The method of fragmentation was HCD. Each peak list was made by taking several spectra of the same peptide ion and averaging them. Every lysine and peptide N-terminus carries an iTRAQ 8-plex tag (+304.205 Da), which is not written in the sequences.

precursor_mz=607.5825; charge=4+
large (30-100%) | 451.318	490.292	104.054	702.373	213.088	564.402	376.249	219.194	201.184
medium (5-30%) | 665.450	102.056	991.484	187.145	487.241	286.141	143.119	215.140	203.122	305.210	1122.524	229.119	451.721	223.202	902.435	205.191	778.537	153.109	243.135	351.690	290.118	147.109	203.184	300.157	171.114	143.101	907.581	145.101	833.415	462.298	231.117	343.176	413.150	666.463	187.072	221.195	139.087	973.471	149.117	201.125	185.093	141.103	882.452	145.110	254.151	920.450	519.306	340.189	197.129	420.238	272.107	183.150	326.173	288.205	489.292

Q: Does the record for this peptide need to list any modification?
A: Nope.

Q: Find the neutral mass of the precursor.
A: Using (m/z − 1.00728) × 4, the mass is 2426.301 Da.

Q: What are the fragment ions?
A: 102.056 (imm E), 104.054 (imm M), 143.119 (internal GI-CO), 171.114 (internal GI), 185.093 (internal PD-CO), 187.072 (internal EG), 187.145 (internal LT-CO), 197.129 (internal LT-H2O), 201.125 (internal VE-CO), 203.122 (internal MV-CO), 213.088 (internal PD), 215.140 (internal LT), 229.119 (internal VE), 231.117 (internal MV), 243.135 (internal IE), 272.107 (internal MSA-H2O), 286.141 (internal VEG), 290.118 (internal MSA), 300.157 (internal EGI), 305.210 (whole tag), 376.249 (b1), 451.318 (y1), 462.298 (a2), 490.292 (b2), 564.402 (y2), 665.450 (y3), 666.463 (y3 13C), 702.373 (b4), 778.537 (y4), 833.415 (b5), 902.435 (b6-H2O), 907.581 (y5), 920.450 (b6), 973.471 (b7-H2O), 991.484 (b7), 1122.524 (b8)

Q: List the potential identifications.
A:
1) ANPDMSAMVEGIELTLK - 0.99

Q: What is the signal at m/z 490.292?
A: The ion b2 gives the peak at m/z 490.292; it corresponds to the first 2 residues (AN), charge 1+.